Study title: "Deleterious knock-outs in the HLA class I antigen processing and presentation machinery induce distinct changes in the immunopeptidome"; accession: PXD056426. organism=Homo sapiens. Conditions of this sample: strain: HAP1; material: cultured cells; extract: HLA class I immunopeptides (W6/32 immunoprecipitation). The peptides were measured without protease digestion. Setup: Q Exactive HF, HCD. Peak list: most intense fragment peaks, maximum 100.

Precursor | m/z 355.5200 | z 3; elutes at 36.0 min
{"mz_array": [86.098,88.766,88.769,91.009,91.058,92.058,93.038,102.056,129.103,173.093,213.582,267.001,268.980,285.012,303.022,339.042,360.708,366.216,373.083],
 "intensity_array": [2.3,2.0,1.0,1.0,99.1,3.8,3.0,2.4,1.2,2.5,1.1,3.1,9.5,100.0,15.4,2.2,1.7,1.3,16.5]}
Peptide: AESGPEKPHL
Chance of being right: 0.60
Ion assignments:
mz,ion
366.216,y3+
360.708,y6++
173.093,a2+
86.098,imm. L/I
102.056,imm. E